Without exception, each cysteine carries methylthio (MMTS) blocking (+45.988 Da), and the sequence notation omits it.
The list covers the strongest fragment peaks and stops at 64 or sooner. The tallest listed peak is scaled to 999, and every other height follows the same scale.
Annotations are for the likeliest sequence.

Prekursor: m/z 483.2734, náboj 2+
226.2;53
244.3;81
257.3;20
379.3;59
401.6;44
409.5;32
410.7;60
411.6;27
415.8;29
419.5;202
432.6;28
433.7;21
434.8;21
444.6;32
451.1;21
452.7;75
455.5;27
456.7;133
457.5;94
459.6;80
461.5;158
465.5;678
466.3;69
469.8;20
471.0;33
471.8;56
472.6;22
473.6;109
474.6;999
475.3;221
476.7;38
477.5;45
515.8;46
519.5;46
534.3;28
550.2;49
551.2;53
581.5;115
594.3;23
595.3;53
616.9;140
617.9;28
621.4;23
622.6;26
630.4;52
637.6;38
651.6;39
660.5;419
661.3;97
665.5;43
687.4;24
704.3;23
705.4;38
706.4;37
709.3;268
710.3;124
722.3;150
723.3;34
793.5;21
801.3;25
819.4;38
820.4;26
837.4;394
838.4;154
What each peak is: y2 +PK 244.3, y5 +YST 595.3, y6 +N 709.3, y7 +K 837.4, y7++ 419.5, b2 +KK 257.3, b4 +NY 534.3, b5 +S 621.4, b6 +T 722.3, b6-H2O 704.3, b7-H2O 801.3, precursor-H2O++ 474.6, y6 13C 710.3, b6 13C 723.3, y7 13C 838.4
Best match: KKNYSTPK
Confidence: confident, 99%
PTMs: none
Chemical formula: C43H72N12O13
Calculated mass: 964.5342 Da
Precursor error: -2.0 ppm
Taxon: Bemisia tabaci

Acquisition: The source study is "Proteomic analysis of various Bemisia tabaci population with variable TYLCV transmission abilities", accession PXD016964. Sample origin: Bemisia tabaci. The sample: material: whole adult insects; medium: cotton seedlings. Proteolytic enzyme: trypsin. The experiment used LTQ Orbitrap Velos as its mass spectrometer. Fragment tolerance: 0.5 m/z.